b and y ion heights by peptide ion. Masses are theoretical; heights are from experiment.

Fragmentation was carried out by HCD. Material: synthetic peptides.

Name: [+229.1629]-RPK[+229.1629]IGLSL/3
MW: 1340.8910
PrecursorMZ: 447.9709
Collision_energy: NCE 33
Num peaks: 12
132.102 604 y1
193.639 267 b1^2+
219.134 999 y2
386.271 139 b1
420.795 81 b3^2+
477.337 93 b4^2+
478.821 58 y7^2+
483.324 105 b2
505.847 232 b5^2+
562.389 314 b6^2+
605.905 267 b7^2+
956.634 93 y7

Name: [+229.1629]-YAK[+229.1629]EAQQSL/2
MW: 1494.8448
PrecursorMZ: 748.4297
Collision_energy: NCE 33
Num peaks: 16
132.102 40 y1
219.134 60 y2
347.193 50 y3
393.234 180 b1
464.271 80 b2
475.789 320 b4^2+
511.308 230 b5^2+
575.337 669 b6^2+
639.366 999 b7^2+
682.882 569 b8^2+
821.529 20 b3
950.571 30 b4
1021.608 40 b5
1032.589 30 y7
1103.626 70 y8
1149.667 50 b6

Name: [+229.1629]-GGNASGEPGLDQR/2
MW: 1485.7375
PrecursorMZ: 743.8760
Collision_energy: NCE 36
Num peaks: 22
175.119 100 y1
287.192 40 b1
303.178 999 y2
344.213 30 b2
418.204 10 y3
458.256 60 b3
529.293 80 b4
616.325 80 b5
673.347 80 b6
685.363 350 y6
802.389 519 b7
814.405 10 y7
871.427 30 y8
899.442 10 b8
956.464 50 b9
958.459 40 y9
1029.496 30 y10
1069.548 40 b10
1143.539 10 y11
1184.574 360 b11
1200.560 20 y12
1312.633 30 b12

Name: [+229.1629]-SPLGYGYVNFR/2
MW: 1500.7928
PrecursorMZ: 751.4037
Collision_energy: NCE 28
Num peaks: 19
175.119 150 y1
317.202 999 b1
322.187 50 y2
436.230 30 y3
527.339 110 b3
584.361 90 b4
593.306 130 y10^2+
698.362 30 y5
747.424 120 b5
755.383 120 y6
804.445 90 b6
918.447 70 y7
967.509 150 b7
975.468 150 y8
1066.577 140 b8
1088.552 30 y9
1180.620 80 b9
1185.605 779 y10
1327.688 70 b10

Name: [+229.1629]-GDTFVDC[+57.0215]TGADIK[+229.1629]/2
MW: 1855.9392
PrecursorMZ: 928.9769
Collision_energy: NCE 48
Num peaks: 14
287.192 160 b1
376.276 360 y1
402.219 999 b2
489.360 280 y2
503.266 440 b3
604.313 20 y9^2+
604.387 30 y3
650.335 270 b4
675.424 10 y4
732.445 20 y5
749.403 60 b5
864.430 160 b6
993.524 10 y7
1024.461 10 b7

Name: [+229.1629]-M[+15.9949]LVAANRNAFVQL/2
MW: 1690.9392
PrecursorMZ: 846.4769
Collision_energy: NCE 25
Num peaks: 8
260.160 10 y2
377.206 10 b1
589.358 10 b3
667.366 10 b10^2+
716.900 30 b11^2+
780.930 50 b12^2+
847.478 999 y7
1103.596 10 y10